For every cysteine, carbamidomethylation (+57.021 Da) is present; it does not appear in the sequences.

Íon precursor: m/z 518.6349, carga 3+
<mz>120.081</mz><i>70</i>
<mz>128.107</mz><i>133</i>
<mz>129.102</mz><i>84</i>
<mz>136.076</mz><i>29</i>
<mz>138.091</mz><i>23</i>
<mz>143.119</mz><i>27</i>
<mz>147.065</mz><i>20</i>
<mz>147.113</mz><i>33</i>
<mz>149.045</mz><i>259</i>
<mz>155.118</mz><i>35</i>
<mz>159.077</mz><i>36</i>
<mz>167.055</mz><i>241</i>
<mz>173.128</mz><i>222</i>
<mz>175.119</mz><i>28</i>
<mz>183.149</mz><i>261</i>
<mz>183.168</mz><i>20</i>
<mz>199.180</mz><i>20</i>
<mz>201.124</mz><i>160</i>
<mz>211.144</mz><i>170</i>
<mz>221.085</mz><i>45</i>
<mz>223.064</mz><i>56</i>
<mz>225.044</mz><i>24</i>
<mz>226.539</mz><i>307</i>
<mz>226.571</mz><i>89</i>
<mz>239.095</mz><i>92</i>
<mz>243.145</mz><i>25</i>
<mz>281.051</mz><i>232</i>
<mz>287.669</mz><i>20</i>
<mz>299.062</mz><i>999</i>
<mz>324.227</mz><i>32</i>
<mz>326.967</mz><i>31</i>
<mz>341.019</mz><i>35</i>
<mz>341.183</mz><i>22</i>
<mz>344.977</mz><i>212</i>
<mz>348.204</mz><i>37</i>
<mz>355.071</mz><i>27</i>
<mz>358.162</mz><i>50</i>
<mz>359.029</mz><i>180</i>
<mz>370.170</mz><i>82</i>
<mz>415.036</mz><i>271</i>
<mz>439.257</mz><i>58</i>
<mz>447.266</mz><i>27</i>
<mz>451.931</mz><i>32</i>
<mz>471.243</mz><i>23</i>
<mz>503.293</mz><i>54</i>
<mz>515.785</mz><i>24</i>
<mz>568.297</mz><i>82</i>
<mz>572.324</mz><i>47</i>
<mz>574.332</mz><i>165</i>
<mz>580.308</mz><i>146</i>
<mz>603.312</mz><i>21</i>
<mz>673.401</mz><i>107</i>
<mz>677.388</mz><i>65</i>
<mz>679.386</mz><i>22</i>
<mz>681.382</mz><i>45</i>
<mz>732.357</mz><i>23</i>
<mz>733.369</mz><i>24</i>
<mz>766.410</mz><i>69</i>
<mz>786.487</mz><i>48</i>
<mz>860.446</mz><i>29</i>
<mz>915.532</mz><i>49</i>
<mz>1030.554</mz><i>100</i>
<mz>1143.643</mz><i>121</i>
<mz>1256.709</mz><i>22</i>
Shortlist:
1. VTPIIDELVANNKK (prob. 99%)
Chemical formula: C69H120N18O22; Theoretical neutral mass: 1552.8825 Da; Matched intensity: 27%; Source protein: Isoleucine--tRNA ligase, cytoplasmic (FOMPIDRAFT_38640, S8DYD4); Position in protein: 424-437; Observed mass: 1552.883 Da
Labelled peaks: y1 = 147.113, y4 = 503.293, y5 = 574.332, y5(2+) = 287.669, y6 = 673.401, y7 = 786.487, y8 = 915.532, y9 = 1030.554, y9(2+) = 515.785, y10 = 1143.643, y10(2+) = 572.324, y11 = 1256.709, y12(2+) = 677.388, y12(3+) = 451.931, b2 = 201.124, y1-18 = 129.102, a2 = 173.128, internal-PII = 324.227, internal-IDE = 358.162, internal-PIID = 439.257, internal-IIDE = 471.243, internal-PIIDE = 568.297, internal-PIIDEL = 681.382

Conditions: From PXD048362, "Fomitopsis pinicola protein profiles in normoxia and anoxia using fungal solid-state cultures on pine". The sample under study is from Fomitopsis pinicola. For digestion, trypsin was used. MS instrument: Orbitrap Exploris 480.